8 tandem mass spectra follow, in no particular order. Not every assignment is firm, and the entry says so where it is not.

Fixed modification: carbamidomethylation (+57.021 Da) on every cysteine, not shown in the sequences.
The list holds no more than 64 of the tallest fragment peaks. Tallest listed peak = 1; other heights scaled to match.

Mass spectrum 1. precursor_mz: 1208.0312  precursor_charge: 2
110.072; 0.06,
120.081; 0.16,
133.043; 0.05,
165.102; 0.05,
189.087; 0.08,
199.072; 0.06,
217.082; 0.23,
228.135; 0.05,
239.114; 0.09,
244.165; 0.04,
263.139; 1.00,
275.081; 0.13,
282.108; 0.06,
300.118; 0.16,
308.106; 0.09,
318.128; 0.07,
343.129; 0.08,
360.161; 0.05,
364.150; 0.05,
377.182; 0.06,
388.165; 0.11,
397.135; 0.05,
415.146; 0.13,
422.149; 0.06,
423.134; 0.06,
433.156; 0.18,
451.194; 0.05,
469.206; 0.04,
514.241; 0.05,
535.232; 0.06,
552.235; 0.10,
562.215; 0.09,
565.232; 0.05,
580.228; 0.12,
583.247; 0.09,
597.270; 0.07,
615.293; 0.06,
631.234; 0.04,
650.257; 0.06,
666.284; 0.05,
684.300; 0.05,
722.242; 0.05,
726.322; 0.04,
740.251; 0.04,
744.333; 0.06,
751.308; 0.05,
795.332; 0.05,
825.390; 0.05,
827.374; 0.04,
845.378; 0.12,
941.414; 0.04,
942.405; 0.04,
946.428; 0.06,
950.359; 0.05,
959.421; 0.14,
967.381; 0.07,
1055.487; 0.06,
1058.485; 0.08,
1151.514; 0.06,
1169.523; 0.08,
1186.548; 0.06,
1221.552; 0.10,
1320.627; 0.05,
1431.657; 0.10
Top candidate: DTTDFCNIQVFQTHTETNPF [0.99]
Modified residues: only the fixed ones; Monoisotopic mass: 2414.0485 Da
Peak identities: 110.07 Imm-H, 120.08 Imm-F, 133.04 Imm-C(cam), 189.09 a2+, 199.07 b2-H2O+, 217.08 b2+, 228.14 internal NI, 239.11 internal TH, 263.14 y2+, 275.08 internal CN, 300.12 b3-H2O+, 308.11 internal FC, 318.13 b3+, 364.15 internal TDF, 377.18 y3+, 388.17 internal CNI, 415.15 b4-H2O+, 422.15 internal FCN, 423.13 internal DFC, 433.16 b4+, 469.21 internal THTE, 514.24 internal FQTH, 535.23 internal FCNI, 562.22 b5-H2O+, 580.23 b5+, 722.24 b6-H2O+, 740.25 b6+, 827.37 y7-H2O+, 845.38 y7+, 946.43 y8+, 950.36 b8-NH3+, 967.38 b8+, 1221.55 y10+, 1320.63 y11+, 1431.66 y12-NH3+

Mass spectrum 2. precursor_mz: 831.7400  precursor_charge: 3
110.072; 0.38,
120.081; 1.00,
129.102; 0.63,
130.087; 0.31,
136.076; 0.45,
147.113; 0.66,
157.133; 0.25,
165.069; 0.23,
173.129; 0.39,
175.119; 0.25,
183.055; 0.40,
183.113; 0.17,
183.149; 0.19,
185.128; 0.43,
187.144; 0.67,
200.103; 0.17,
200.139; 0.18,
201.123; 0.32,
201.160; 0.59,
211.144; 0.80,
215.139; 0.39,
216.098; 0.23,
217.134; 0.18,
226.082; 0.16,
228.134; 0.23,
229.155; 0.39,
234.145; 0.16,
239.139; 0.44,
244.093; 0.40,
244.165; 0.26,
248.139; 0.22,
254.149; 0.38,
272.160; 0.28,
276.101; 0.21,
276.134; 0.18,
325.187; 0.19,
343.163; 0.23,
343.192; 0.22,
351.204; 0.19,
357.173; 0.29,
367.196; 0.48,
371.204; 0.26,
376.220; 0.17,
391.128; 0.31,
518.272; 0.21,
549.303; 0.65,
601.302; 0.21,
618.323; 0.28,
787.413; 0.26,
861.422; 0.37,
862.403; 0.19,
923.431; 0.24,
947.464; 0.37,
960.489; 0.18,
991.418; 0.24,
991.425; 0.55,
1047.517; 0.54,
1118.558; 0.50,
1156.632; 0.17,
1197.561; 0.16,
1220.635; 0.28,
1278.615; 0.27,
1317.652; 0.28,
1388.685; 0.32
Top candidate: M(ox)QDMLLNEIAAQASVSQQFHSK via the M+1 peak [0.98]
Modified residues: oxidation on M1; Monoisotopic mass: 2491.1835 Da
Peak identities: 110.07 Imm-H, 120.08 Imm-F, 129.10 y1-H2O+, 130.09 y1-NH3+, 147.11 y1+, 234.15 y2+, 276.10 b2+, 371.20 y3+, 391.13 b3+, 518.27 y4+, 861.42 y7+, 960.49 y8+, 991.43 b8+, 1047.52 y9+, 1118.56 y10+, 1317.65 y12+, 1388.69 y13+

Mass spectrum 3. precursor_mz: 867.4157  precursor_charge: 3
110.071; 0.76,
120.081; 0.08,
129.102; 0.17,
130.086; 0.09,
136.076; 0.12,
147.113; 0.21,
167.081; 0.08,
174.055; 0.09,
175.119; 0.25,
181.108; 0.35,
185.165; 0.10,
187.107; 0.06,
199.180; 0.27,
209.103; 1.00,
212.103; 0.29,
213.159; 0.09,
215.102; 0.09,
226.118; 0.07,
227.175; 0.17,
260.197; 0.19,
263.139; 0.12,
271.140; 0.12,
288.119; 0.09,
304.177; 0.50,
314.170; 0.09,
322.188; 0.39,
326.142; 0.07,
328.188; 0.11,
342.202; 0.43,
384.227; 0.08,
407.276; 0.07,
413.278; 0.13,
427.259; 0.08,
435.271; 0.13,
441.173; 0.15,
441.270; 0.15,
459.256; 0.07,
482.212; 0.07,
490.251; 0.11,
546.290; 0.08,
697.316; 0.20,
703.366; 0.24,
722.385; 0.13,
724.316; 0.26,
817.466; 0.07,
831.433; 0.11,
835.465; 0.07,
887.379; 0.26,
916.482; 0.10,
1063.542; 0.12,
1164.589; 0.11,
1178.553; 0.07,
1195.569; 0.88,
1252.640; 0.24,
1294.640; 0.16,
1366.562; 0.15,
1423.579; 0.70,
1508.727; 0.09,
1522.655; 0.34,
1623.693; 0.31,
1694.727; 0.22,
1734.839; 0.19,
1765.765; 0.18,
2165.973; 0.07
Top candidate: HALIGETLAATVGTD(-h2o)GSHYGNACFR [0.70]; else HALIGETLAATVGT(-h2o)DGSHYGNACFR [0.05]; else something else [0.25]
Peak identities under the best match: 110.07 Imm-H, 120.08 Imm-F, 136.08 Imm-Y, 175.12 y1+, 181.11 a2+, 199.18 internal LI-CO, 209.10 b2+, 227.18 internal LI, 288.12 internal GET, 304.18 b3-H2O+, 322.19 b3+, 407.28 a4+, 435.27 b4+, 482.21 y3+, 722.39 b7+, 724.32 y6+, 817.47 b8-H2O+, 835.47 b8+, 887.38 y7+, 1366.56 y12+, 1423.58 y13+, 1522.66 y14+, 1623.69 y15+, 1694.73 y16+, 1765.77 y17+, 2165.97 y21+

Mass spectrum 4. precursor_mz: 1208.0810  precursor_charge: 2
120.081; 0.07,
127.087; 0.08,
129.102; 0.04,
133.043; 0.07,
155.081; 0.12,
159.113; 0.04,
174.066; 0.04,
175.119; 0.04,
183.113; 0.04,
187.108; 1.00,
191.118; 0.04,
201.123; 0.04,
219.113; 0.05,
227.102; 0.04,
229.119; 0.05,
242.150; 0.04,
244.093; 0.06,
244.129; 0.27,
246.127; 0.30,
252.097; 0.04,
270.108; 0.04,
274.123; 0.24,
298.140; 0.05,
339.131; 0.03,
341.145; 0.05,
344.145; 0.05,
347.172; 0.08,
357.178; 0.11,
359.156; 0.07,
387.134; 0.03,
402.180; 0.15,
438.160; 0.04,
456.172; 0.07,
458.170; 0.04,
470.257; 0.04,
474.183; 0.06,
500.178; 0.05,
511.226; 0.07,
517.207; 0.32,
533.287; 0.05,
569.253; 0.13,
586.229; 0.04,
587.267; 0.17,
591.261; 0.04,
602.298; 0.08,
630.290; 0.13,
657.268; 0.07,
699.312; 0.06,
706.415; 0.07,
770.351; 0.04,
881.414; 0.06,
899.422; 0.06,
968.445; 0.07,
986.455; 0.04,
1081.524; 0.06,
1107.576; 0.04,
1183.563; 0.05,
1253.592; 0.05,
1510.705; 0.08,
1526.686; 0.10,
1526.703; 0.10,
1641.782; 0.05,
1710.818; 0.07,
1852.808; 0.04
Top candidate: CLQDIISASHQSTSLSVLDDGPA via the M+1 peak [0.99]
Modified residues: only the fixed ones; Monoisotopic mass: 2413.1431 Da
Peak identities: 127.09 internal GP-CO, 133.04 a1+, 155.08 internal GP, 183.11 internal IS-H2O, 187.11 y2+, 201.12 internal IS, 229.12 internal DI, 242.15 internal LQ, 244.09 internal QD, 244.13 y3+, 246.13 a2+, 270.11 internal DGP, 274.12 b2+, 341.15 y4-H2O+, 344.15 internal LDD, 357.18 internal LQD, 359.16 y4+, 402.18 b3+, 456.17 y5-H2O+, 470.26 internal LQDI, 474.18 y5+, 500.18 b4-NH3+, 517.21 b4+, 569.25 y6-H2O+, 587.27 y6+, 602.30 a5+, 630.29 b5+, 1253.59 b11+, 1510.71 b14-H2O+, 1641.78 b15+, 1710.82 b16-H2O+

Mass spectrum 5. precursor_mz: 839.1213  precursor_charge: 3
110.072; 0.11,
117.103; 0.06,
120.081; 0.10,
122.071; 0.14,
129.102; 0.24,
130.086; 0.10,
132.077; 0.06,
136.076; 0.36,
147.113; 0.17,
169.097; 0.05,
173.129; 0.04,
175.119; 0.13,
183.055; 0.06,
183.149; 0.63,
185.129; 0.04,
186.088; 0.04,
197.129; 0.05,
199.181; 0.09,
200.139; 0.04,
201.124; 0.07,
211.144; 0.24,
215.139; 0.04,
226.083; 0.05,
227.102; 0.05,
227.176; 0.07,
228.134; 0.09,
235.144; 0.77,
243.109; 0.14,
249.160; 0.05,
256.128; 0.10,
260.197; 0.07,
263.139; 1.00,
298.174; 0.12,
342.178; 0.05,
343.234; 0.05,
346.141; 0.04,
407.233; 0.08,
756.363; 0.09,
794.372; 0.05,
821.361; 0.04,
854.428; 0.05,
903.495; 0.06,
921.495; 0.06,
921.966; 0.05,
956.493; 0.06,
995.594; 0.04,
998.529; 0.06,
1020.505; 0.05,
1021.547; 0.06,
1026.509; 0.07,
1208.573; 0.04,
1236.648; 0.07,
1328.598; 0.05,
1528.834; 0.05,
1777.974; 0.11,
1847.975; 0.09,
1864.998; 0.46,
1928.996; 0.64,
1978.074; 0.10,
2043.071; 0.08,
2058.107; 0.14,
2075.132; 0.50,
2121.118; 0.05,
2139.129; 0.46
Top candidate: VYIPISGQQNQNIRPGQTIM(ox)LK via the M+1 peak [0.85]; else something else [0.15]
Modified residues: oxidation on M20; Monoisotopic mass: 2513.3424 Da
Peak identities: 129.10 y1-H2O+, 130.09 y1-NH3+, 136.08 Imm-Y, 147.11 y1+, 173.13 internal IS-CO, 183.15 internal IP-CO, 186.09 internal GQ, 197.13 internal TI-H2O, 200.14 internal NI-CO, 201.12 internal IS, 211.14 internal IP, 215.14 internal TI, 228.13 internal NI, 235.14 a2+, 243.11 internal QN, 260.20 y2+, 263.14 b2+, 298.17 internal PIS, 343.23 y3-CH4SO+, 407.23 y3+, 903.50 y8+, 921.50 y16++, 956.49 y17-NH3++, 995.59 y9-CH4SO+, 1021.55 y18++, 1528.83 y13+, 1777.97 y16-CH4SO+, 1865.00 y17-CH4SO+, 1929.00 y17+, 1978.07 y18-CH4SO+, 2075.13 y19-CH4SO+, 2121.12 y19-H2O+, 2139.13 y19+

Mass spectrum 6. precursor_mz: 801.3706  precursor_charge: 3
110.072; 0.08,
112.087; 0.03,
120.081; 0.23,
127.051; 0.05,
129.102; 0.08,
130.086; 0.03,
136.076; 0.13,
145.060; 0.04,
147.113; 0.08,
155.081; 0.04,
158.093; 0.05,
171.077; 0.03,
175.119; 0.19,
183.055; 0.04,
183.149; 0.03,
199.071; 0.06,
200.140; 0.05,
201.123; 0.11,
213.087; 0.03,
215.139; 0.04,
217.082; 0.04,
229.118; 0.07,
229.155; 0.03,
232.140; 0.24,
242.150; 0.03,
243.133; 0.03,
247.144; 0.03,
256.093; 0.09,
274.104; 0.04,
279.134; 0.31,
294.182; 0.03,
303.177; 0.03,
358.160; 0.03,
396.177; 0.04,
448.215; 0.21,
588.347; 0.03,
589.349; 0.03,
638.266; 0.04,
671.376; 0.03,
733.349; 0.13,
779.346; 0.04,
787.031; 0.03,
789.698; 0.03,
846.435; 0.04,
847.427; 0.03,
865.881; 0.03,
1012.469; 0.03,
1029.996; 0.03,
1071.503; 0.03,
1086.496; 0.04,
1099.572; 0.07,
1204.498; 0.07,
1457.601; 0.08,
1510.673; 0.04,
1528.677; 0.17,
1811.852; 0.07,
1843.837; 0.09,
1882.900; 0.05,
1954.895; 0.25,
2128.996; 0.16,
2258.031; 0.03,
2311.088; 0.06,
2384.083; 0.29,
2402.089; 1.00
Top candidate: unknown

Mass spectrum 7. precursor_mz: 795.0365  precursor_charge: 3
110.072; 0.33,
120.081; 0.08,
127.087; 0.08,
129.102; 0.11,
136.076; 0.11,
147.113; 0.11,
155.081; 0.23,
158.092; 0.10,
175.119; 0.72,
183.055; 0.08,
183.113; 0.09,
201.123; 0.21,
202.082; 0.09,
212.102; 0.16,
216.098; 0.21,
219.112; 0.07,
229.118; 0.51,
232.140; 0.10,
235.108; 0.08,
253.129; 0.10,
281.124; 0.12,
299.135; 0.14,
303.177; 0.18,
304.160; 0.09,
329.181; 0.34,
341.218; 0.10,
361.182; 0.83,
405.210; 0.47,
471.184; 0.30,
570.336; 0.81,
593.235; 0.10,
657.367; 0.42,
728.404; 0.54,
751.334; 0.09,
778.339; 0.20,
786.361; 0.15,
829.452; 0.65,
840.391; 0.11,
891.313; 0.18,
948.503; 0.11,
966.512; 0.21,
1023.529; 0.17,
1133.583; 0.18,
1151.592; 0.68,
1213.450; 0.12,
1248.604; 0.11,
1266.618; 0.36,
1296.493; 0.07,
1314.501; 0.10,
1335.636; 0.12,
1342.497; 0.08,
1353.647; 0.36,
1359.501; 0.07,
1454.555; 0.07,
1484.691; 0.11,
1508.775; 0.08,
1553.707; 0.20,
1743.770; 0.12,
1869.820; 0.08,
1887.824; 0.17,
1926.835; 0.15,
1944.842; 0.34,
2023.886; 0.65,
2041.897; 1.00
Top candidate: LDLPGGSGDSMSN(deam)GAGHTASPGIAGR [0.99]
Modified residues: deamidation on N13; Monoisotopic mass: 2382.0870 Da
Peak identities: 110.07 Imm-H, 127.09 internal PG-CO, 155.08 internal PG, 158.09 y1-NH3+, 175.12 y1+, 201.12 a2+, 202.08 internal GGS, 212.10 internal PGG, 229.12 b2+, 232.14 y2+, 299.14 internal PGGS, 303.18 y3+, 471.18 internal PGGSGD, 570.34 y6+, 657.37 y7+, 728.40 y8+, 786.36 y17++, 829.45 y9+, 948.50 y10-H2O+, 966.51 y10+, 1023.53 y11+, 1133.58 y13-H2O+, 1151.59 y13+, 1248.60 y14-H2O+, 1266.62 y14+, 1335.64 y15-H2O+, 1353.65 y15+, 1484.69 y16+, 1553.71 y17-H2O+, 1743.77 y19+, 1869.82 y21-H2O+, 1887.82 y21+, 1926.84 y22-H2O+, 1944.84 y22+, 2023.89 y23-H2O+, 2041.90 y23+

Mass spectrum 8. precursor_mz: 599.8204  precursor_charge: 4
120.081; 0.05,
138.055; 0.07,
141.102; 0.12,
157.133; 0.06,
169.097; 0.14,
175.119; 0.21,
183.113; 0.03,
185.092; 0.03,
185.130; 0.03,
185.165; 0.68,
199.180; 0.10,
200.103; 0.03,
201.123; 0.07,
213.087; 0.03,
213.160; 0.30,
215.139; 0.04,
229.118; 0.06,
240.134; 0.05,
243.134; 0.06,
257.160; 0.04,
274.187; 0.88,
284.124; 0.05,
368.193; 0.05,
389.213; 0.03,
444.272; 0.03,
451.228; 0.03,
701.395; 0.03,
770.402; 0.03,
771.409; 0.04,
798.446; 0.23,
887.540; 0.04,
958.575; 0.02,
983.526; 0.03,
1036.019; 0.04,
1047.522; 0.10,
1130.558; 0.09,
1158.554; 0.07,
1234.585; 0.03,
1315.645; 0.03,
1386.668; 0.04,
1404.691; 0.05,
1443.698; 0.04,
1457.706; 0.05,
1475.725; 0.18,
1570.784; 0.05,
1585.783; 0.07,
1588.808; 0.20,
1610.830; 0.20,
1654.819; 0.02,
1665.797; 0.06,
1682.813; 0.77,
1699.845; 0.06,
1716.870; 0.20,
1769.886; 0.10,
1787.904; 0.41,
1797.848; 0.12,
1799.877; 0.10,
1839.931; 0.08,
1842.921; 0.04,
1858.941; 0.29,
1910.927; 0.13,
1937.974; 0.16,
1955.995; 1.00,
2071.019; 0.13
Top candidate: no reliable match

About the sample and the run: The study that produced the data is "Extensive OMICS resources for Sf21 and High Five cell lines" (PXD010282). The study covers Spodoptera frugiperda and Trichoplusia ni. Enzyme: trypsin. Charge deconvolution was applied to those fragments whose charge was readable.